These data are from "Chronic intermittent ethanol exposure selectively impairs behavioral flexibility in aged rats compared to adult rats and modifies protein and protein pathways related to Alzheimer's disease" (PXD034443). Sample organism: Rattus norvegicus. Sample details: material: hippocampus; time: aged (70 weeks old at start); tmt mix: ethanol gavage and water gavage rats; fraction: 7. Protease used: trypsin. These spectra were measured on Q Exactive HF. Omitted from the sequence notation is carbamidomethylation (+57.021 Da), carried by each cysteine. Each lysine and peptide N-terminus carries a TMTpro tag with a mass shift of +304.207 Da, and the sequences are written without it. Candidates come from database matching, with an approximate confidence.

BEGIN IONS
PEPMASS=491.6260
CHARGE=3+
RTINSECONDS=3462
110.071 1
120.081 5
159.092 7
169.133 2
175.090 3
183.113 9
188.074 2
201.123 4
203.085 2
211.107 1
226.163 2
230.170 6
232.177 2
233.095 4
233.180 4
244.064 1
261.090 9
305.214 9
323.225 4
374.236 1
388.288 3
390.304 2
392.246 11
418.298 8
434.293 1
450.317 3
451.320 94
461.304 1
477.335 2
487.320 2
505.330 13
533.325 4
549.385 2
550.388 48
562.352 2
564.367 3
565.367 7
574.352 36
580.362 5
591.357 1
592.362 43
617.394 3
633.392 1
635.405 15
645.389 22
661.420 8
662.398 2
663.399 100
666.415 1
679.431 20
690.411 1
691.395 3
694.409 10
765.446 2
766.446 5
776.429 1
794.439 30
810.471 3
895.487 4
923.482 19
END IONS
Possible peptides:
* SLSAMEVK | 99%
Mods: only the fixed ones
Elemental formula: C52[13C]14H115N11[15N]4O19S
Cleavages seen: 7 of 7
Protein match: Alanine--tRNA ligase, cytoplasmic (Aars1, P50475)
Organism: Rattus norvegicus
Measured neutral mass: 1471.856 Da
Order not fixed by the main ion series: none
Ions assigned:
- 451.32: y1
- 226.16: y1 2+
- 550.39: y2
- 679.43: y3
- 810.47: y4
- 392.25: b1
- 505.33: b2
- 592.36: b3
- 663.40: b4
- 794.44: b5
- 923.48: b6
- 434.29: y1-NH3
- 661.42: y3-H2O
- 662.40: y3-NH3
- 487.32: b2-H2O
- 574.35: b3-H2O
- 645.39: b4-H2O
- 776.43: b5-H2O
- 477.34: a2
- 564.37: a3
- 635.41: a4
- 766.45: a5
- 895.49: a6
- 175.09: int AM-CO
- 183.11: int LS-H2O
- 201.12: int LS
- 203.09: int AM
- 233.10: int ME-CO
- 261.09: int ME
- 305.21: cleaved tag